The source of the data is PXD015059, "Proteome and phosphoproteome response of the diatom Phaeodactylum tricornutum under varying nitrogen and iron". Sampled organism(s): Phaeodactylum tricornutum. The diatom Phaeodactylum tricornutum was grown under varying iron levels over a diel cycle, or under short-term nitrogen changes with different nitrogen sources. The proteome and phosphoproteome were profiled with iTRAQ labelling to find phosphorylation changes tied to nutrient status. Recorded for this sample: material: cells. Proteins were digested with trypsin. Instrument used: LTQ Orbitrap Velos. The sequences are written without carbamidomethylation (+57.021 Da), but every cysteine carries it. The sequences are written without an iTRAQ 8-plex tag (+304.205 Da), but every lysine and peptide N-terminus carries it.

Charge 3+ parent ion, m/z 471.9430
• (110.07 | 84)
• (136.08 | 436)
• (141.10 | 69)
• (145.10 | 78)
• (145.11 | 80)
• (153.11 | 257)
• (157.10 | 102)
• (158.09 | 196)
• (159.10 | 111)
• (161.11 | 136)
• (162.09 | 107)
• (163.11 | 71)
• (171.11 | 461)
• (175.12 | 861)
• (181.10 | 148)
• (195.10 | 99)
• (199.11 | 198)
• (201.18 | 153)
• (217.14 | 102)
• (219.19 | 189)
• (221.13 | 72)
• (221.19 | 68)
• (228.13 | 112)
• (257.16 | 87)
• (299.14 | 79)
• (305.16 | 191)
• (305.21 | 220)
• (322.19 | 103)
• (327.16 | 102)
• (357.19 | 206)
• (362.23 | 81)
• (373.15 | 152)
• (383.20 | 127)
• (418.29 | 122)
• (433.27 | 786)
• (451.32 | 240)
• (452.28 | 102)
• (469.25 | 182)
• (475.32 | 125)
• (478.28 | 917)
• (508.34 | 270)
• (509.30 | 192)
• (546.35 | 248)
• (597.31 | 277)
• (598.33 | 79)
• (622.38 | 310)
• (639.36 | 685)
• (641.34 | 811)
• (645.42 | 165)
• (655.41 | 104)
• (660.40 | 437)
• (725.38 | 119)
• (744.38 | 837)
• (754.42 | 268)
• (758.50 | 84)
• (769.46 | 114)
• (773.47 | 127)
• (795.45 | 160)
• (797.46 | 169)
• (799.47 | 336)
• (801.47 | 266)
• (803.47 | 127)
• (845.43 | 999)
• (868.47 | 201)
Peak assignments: 175.12 (y1+ +R), 478.28 (y4+ +GFV), 641.34 (y5+ +Y), 754.42 (y6+ +L), 868.47 (y7+ +N), 433.27 (b1+ +Q), 546.35 (b2+ +L), 660.40 (b3+ +N), 773.47 (b4+ +L), 158.09 (y1-NH3+), 257.16 (y2-NH3+), 136.08 (imm Y), 305.21 (intact tag)
ID: QLNLYGFVR (prob. 0.99)
Calculated mass: 1412.8083 Da
Mass error: -0.8 ppm
Explained intensity: 36%
Source protein: HSF-type DNA-binding domain-containing protein (PTTT1_LOCUS28770, A0A8J9T5S9)
Protein's organism: Phaeodactylum tricornutum
Neutral mass: 1412.807 Da
Residues whose order the peaks leave open: G6-V8